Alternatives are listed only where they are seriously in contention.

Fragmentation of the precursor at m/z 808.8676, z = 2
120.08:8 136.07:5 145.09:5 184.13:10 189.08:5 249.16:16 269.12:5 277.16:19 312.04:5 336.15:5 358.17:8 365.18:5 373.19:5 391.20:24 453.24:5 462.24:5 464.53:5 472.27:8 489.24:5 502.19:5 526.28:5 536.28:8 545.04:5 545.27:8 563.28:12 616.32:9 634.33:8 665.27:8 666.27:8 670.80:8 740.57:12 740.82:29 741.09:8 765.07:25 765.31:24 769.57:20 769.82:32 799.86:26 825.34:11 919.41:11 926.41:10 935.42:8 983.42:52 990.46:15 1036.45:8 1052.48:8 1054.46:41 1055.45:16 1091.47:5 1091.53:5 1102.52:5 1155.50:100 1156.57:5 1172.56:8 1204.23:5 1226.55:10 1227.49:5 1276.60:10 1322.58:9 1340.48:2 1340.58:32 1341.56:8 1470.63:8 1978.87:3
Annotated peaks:
* 536.28 = y4
* 825.34 = y6
* 926.41 = y7
* 983.42 = y8
* 1054.46 = y9
* 1155.50 = y10
* 1226.55 = y11
* 1340.58 = y12
* 670.80 = y12++
* 277.16 = b2
* 391.20 = b3
* 462.24 = b4
* 563.28 = b5
* 634.33 = b6
* 1470.63 = b13
* 990.46 = y9-CH4SO
* 1036.45 = y9-H2O
* 1276.60 = y12-CH4SO
* 1322.58 = y12-H2O
* 373.19 = b3-H2O
* 545.27 = b5-H2O
* 616.32 = b6-H2O
* 249.16 = a2
* 799.86 = prec-H2O++
* 136.07 = immonium Y
Putative peptide: YLNATAGTC(+57.02)EEM(+15.99)IK
Confidence in the match: 50%
Runners-up: YLNATAGTC(+57.02)EEM(+15.99)LK (prob. 50%)
Precursor neutral mass: 1615.721 Da

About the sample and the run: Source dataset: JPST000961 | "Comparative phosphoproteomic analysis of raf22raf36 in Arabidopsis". The sample comes from Arabidopsis thaliana. Proteins were cut into peptides with trypsin. Which instrument? TripleTOF 5600.